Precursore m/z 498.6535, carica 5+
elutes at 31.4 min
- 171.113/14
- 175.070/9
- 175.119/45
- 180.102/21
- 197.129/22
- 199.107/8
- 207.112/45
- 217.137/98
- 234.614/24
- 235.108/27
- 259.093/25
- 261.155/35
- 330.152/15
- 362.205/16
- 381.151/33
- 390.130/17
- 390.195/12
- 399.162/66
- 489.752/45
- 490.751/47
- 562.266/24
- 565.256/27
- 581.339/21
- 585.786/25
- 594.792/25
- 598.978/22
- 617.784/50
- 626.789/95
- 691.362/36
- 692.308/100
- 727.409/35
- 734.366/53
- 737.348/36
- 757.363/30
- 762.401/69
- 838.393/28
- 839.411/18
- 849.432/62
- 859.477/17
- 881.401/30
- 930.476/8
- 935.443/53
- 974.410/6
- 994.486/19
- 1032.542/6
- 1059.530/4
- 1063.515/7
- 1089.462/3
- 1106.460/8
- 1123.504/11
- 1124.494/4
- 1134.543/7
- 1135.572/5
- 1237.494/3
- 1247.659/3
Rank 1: HSSSPLSPGGPTHLAKPTATSSSER (fairly confident)
Elemental formula: C104H169N33O38
Calculated monoisotopic mass: 2488.2306 Da
Bonds covered: 7 of 24
Protein: Nuclear receptor corepressor 2 (Ncor2, Q9WU42)
Location: 1743-1767
Measured neutral mass: 2488.231 Da
Order taken from the database: H1-S4, P5-H13, L14-K16, A19-T20, S21-E24
Annotation: 175.119 -> y1, 565.256 -> y5, 737.348 -> y7, 838.393 -> y8, 935.443 -> y9, 1247.659 -> y12, 399.162 -> b4, 381.151 -> b4-H2O

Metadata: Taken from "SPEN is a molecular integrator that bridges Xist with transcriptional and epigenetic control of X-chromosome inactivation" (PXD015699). Taxon: Mus musculus. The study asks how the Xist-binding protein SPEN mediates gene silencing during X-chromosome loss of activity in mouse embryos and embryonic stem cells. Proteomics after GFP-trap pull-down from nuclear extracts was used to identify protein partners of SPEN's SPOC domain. Sample conditions: material: nuclear extract; extract: GFP-trap immunoprecipitate. Digestion of the proteins employed trypsin. Spectra were acquired by HCD fragmentation; the instrument was Q Exactive HF-X.